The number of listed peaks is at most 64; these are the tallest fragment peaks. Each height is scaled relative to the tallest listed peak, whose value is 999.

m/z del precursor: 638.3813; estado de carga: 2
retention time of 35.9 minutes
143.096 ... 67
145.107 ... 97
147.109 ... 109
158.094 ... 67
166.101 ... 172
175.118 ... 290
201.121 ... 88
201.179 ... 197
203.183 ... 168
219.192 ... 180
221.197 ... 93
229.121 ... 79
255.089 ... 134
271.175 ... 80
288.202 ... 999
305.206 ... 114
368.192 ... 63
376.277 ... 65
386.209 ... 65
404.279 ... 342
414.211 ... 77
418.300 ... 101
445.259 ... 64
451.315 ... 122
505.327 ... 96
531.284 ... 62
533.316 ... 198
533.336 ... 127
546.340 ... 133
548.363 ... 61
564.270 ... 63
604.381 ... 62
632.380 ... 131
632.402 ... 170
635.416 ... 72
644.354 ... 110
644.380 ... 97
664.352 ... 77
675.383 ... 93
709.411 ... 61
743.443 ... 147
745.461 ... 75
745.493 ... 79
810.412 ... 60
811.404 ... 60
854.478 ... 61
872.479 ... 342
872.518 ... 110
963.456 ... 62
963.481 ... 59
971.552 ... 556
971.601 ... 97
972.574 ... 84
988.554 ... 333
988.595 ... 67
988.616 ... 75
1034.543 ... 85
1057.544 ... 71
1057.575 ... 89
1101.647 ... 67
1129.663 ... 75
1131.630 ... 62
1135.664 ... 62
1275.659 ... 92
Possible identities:
  (+304.21)-VEVLAGDLR	99%
Formula: C49[13C]7H98N15[15N]O17
Calculated mass: 1274.7501 Da
Precursor mass error: -1.6 ppm
Matched intensity: 41%
Bond coverage: 6 of 8
From protein: Contactin 2 (CNTN2, A0ABI7YL48)
Location: 459-467
Species: Felis catus
Observed mass: 1274.748 Da
Identified fragments:
288.202,y2
404.279,b1
872.479,y8
988.554,b7
175.118,y1
533.316,b2
632.402,b3
743.443,y7
644.380,y6
505.327,a2
271.175,y2-17
158.094,y1-17
1101.647,b8
386.209,y3-17
531.284,y5
854.478,y8-18

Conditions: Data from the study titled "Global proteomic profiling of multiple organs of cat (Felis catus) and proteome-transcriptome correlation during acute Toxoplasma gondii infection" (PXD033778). Source organism: Felis catus. Digested with trypsin. Which instrument? TripleTOF 5600.